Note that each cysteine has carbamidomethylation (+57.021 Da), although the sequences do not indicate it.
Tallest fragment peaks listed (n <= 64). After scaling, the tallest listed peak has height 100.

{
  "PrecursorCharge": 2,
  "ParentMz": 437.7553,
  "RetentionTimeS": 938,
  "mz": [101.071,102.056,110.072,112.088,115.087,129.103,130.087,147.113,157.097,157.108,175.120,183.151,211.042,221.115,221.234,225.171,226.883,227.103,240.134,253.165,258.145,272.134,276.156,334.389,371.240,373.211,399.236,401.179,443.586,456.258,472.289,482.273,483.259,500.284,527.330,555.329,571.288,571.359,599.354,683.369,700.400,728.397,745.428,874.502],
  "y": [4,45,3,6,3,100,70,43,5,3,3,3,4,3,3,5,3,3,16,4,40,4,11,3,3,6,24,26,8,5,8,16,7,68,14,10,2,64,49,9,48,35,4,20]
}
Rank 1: RLETVEK, probability 90%
PTMs: none | Elemental formula: C37H67N11O13 | Explained intensity: 81% | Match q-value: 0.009 | From protein: Ribonuclease Y (rny, A0A0B7GVG2) | Precursor neutral mass: 873.496 Da
Assigned peaks: y1-H2O at 129.103, y1-NH3 at 130.087, b4 at 500.284, a5 at 571.359, b5 at 599.354, a6 at 700.400, immonium E at 102.056, y1 at 147.113, y2-H2O at 258.145, b6 at 728.397, b3 at 399.236, p at 874.502, b4-H2O at 482.273, y2 at 276.156, a4 at 472.289, b4-NH3 at 483.259, immonium R-NH3 at 112.088, b2-NH3 at 253.165, a3 at 371.240

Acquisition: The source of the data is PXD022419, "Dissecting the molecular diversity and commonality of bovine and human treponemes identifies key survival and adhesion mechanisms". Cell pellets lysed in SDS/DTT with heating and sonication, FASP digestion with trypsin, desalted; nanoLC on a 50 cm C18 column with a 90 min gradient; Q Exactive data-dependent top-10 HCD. Experimental condition: material: cell pellet. The sample was digested using trypsin. Analysis was carried out on Q Exactive.